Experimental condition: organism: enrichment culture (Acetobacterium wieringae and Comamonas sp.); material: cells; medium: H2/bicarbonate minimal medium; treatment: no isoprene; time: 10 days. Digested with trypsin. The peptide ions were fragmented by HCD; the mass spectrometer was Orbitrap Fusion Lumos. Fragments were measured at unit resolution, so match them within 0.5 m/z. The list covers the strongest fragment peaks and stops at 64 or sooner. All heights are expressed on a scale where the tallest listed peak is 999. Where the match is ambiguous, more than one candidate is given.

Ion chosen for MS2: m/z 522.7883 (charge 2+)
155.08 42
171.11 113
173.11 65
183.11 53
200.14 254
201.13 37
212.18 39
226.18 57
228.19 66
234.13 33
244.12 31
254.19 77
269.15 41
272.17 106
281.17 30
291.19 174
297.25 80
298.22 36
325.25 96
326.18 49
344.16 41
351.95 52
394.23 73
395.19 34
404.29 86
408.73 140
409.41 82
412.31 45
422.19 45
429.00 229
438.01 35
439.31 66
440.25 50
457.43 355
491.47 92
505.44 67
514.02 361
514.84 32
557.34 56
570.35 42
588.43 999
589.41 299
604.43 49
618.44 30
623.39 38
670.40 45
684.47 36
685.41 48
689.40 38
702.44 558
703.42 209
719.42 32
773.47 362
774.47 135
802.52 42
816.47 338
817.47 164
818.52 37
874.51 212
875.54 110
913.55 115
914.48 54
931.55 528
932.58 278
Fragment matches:
- y2, 234.13
- y3, 291.19
- y4, 404.29
- y5, 491.47
- y6, 588.43
- y7, 702.44
- y8, 773.47
- y9, 874.51
- y10, 931.55
- b2, 171.11
- b3, 272.17
- y6-H2O, 570.35
- y7-H2O, 684.47
- y7-NH3, 685.41
- y9-H2O++, 429.00
- y10-H2O, 913.55
- b3-H2O, 254.19
- b4-H2O, 325.25
- b5-H2O, 439.31
- b7-H2O, 623.39
- a3, 244.12
- b5 or y10-H2O++, 457.43
- prec-H2O++, 514.02
- y6 iso1, 589.41
- y7 iso1, 703.42
- y8 iso1, 774.47
- y9 iso1, 875.54
- y10 iso1, 932.58
Candidate: LGTANPSIGSK (0.99)
Matched intensity: 70%
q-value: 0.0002
Precursor neutral mass: 1043.562 Da